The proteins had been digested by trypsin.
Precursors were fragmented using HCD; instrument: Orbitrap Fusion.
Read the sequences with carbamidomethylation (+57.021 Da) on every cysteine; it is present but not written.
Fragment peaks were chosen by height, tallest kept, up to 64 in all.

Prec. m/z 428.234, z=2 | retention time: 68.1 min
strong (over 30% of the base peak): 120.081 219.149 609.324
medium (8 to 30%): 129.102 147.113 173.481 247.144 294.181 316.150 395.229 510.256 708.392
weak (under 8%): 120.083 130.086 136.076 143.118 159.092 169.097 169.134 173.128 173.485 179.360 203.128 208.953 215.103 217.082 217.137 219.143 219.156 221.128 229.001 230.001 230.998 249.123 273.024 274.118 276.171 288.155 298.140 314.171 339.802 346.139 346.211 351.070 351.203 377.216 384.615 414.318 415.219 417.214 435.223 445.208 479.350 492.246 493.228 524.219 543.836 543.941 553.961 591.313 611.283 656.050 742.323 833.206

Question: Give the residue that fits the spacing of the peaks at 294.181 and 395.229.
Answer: Gap 101.048: threonine (T), residue mass 101.048.

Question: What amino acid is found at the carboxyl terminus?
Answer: It is lysine (K).

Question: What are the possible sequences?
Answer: FVVDTFK (99%)

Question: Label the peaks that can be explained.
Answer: 147.113 [y1]; 294.181 [y2]; 395.229 [y3]; 510.256 [y4]; 609.324 [y5]; 708.392 [y6]; 247.144 [b2]; 346.211 [b3]; 129.102 [y1-H2O]; 130.086 [y1-NH3]; 276.171 [y2-H2O]; 377.216 [y3-H2O]; 492.246 [y4-H2O]; 493.228 [y4-NH3]; 591.313 [y5-H2O]; 219.149 [a2]; 215.103 [internal VD]; 217.082 [internal DT]; 221.128 [internal TF-CO]; 249.123 [internal TF]; 298.140 [internal VDT-H2O]; 314.171 [internal VVD]; 316.150 [internal VDT]; 415.219 [internal VVDT]; 120.081 [immonium F]